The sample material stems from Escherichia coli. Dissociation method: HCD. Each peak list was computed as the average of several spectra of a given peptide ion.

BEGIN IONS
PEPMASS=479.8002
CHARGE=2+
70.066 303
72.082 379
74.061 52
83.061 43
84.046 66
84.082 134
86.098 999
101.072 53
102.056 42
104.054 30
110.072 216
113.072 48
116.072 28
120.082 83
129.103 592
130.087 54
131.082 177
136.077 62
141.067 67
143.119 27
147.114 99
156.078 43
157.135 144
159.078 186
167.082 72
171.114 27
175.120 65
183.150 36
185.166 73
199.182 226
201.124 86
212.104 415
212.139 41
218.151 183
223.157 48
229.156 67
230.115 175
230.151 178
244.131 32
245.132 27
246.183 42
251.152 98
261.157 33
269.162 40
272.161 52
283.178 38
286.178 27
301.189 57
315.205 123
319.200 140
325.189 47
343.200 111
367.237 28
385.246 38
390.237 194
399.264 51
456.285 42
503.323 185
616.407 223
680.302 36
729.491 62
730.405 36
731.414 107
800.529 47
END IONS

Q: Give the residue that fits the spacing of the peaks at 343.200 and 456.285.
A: A gap of 113.085 fits leucine or isoleucine (L/I), residue mass 113.084.

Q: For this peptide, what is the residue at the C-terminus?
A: Alanine, i.e. A.

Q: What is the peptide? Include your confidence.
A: ASAILIATKA
Est. probability: 0.99
Could also be: none found

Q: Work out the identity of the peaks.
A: imm(T) at 74.061, imm(K-NH3) at 84.082, imm(L/I) at 86.098, a2 at 131.082, b2-H2O at 141.067, b2 at 159.078, y2-NH3 at 201.124, b3-H2O at 212.104, TK-H2O internal at 212.139, y2 at 218.151, b3 at 230.115, TK internal at 230.151, SAI internal at 272.161, IAT internal at 286.178, y3-H2O at 301.189, a4 at 315.205, y3 at 319.200, b4-H2O at 325.189, b4 at 343.200, SAIL internal at 385.246, y4 at 390.237, LIAT internal at 399.264, b5 at 456.285, y5 at 503.323, y6 at 616.407, y7 at 729.491, y8 at 800.529

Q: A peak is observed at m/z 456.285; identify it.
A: m/z 456.285 corresponds to b5, i.e. the first 5 residues (ASAIL), charge 1+.

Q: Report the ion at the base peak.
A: The ion at m/z 86.098 is imm(L/I), corresponding to the immonium ion of leucine or isoleucine.